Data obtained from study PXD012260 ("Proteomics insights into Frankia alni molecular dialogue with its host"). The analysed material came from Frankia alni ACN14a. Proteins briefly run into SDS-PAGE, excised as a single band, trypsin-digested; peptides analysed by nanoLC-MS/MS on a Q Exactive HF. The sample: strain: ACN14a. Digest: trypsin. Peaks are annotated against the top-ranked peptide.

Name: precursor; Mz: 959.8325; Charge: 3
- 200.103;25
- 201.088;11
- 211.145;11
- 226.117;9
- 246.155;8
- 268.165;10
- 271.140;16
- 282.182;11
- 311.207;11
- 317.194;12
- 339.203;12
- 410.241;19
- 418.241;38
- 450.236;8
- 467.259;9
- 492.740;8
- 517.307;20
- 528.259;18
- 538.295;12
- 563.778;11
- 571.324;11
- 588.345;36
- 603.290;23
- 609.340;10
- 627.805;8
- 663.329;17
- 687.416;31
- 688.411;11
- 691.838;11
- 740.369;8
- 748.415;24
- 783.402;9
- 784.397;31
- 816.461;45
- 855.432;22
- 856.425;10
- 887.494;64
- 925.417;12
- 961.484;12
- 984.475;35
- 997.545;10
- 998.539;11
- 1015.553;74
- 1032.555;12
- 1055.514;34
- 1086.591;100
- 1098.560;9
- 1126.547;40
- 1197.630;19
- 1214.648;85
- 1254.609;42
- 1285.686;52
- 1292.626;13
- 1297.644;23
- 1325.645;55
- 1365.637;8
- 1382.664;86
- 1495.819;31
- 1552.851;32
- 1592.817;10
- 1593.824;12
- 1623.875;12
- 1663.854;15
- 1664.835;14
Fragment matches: [(246.155, "y2+ +AR"), (317.194, "y3+ +A"), (418.241, "y4+ +T"), (517.307, "y5+ +V"), (588.345, "y6+ +A"), (687.416, "y7+ +V"), (816.461, "y8+ +E"), (887.494, "y9+ +A"), (1015.553, "y10+ +Q"), (1086.591, "y11+ +A"), (1214.648, "y12+ +Q"), (1285.686, "y13+ +A"), (1495.819, "y15+ +PL"), (748.415, "y15++"), (1552.851, "y16+ +G"), (1623.875, "y17+ +A"), (201.088, "b2+ +AE"), (784.397, "b7+"), (855.432, "b8+ +A"), (984.475, "b9+ +E"), (492.740, "b9++"), (1055.514, "b10+ +A"), (528.259, "b10++"), (1126.547, "b11+ +A"), (563.778, "b11++"), (1254.609, "b12+ +Q"), (627.805, "b12++"), (1325.645, "b13+ +A"), (663.329, "b13++"), (1382.664, "b14+ +G"), (691.838, "b14++"), (740.369, "b15++ +P"), (1592.817, "b16+ +L"), (1663.854, "b17+ +A"), (571.324, "y6-NH3+"), (997.545, "y10-H2O+"), (998.539, "y10-NH3+"), (1197.630, "y12-NH3+"), (1365.637, "b14-NH3+"), (1098.560, "a11+"), (1297.644, "a13+"), (200.103, "internal AQ"), (211.145, "internal PL"), (226.117, "internal AGP"), (268.165, "internal GPL"), (271.140, "internal AQA"), (282.182, "internal PLA"), (339.203, "internal AGPL"), (410.241, "internal PLAQ"), (1593.824, "b16+ M+1")]
Candidates:
1. AEIDRAQAEAAQAGPLAQAQAEVAVTAAR [very strong]
PTMs: none
Elemental formula: C120H201N39O43
Precursor mass error: +0.6 ppm
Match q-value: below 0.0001